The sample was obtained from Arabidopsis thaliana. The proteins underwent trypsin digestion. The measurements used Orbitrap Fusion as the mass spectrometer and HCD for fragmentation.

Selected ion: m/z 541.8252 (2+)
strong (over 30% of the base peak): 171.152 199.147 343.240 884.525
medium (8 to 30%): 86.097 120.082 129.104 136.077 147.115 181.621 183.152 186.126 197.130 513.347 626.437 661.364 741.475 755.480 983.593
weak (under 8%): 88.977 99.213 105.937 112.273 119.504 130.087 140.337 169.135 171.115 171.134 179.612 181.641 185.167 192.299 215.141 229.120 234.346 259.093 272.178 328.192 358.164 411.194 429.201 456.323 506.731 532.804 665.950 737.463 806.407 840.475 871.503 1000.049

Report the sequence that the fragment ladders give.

The 2+ precursor at m/z 541.8252 corresponds to a neutral mass of 1081.636 Da.

The y series is read from the C-terminus and starts from water plus a proton (19.018):
y1 147.115: +128.097 = K
y3 343.240: +196.125 = a gap that could be P + V
y4 456.323: +113.083 = L/I
y5 513.347: +57.024 = G
y6 626.437: +113.090 = L/I
y7 755.480: +129.043 = E
y8 884.525: +129.045 = E
y9 983.593: +99.068 = V
Delta (MH+ - last y): 99.05 = V

For the b series, read from the N-terminus and start from a proton (1.007):
b2 199.147: +198.140 = a gap consistent with V + V
b3 328.192: +129.045 = E

The steps fix VVEELGL<196.125>K, where a mass stands for residues that they leave open. L = Leu or Ile.

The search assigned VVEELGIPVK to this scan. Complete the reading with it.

Gap 196.125 -> PV (196.121)
Total: 1081.638 Da calculated, 1081.636 Da from the precursor.

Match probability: 99%
Fragment assignments:
  147.115 y1 +K
  343.240 y3 +PV
  456.323 y4 +I
  513.347 y5 +G
  626.437 y6 +L
  755.480 y7 +E
  884.525 y8 +E
  983.593 y9 +V
  199.147 b2 +VV
  328.192 b3 +E
  129.104 y1-H2O
  130.087 y1-NH3
  737.463 y7-H2O
  171.152 a2
  169.135 int(PV-CO)
  171.115 int(LG)
  197.130 int(PV)
  229.120 int(VE)
  358.164 int(VEE)
  86.097 immonium L/I